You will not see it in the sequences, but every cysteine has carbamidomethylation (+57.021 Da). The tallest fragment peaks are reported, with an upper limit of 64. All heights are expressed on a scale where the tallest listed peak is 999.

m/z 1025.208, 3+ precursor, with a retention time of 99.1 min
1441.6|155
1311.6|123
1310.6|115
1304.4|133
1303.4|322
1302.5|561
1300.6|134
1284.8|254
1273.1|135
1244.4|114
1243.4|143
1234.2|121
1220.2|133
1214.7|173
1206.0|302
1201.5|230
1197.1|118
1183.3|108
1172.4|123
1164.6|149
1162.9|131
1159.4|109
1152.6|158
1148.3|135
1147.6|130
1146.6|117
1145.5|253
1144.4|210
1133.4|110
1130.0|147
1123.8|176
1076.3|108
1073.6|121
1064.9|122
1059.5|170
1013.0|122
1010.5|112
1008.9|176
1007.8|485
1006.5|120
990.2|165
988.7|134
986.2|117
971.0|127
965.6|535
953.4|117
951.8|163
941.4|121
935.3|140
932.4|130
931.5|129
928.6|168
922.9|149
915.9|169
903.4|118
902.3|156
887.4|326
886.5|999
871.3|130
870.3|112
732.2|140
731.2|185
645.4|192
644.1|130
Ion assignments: y(27)+++ 886.5, y(18)++ 915.9, y(19)++ 965.6, b(10) 1073.6, y(23)++ or b(11) 1144.4, b(13) or y(26)++ 1300.6
Plausible peptides: {"WTEGLISASKAVGWGATIMVDAADLVVQGK": "50%"}
Neutral mass: 3072.602 Da

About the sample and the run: For digestion, trypsin was used. Fragmentation used: CID. Fragment m/z values are accurate only to about 0.5.